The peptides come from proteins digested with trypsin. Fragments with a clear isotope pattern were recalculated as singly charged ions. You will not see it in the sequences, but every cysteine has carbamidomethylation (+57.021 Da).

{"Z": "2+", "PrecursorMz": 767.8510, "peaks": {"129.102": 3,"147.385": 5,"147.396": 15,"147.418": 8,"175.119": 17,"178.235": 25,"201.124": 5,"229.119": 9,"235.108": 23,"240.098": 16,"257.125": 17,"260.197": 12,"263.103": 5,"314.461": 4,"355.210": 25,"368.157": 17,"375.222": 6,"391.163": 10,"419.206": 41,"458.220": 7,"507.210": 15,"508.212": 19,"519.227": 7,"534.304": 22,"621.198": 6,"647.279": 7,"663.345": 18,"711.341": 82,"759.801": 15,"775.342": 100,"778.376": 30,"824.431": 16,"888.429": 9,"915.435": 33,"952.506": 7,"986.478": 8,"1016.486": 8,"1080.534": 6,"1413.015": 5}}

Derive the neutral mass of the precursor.
1533.687 Da = 2 × (m/z − 1.00728).

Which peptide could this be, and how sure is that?
DFQQQLPSGDPM(ox)R - very strong, 99%

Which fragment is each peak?
175.119 y(1); 235.108 a(2); 263.103 b(2); 355.210 y(3)-CH4SO; 391.163 b(3); 419.206 y(3); 519.227 b(4); 647.279 b(5); 711.341 y(7)-CH4SO; 775.342 y(7); 824.431 y(8)-CH4SO; 888.429 y(8); 1016.486 y(9)

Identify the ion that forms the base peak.
What appears at m/z 775.342 is y(7), namely the last 7 residues (PSGDPMR), charge 1+.

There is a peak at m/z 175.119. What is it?
The peak at m/z 175.119 belongs to y(1), i.e. the last residue (R), charge 1+.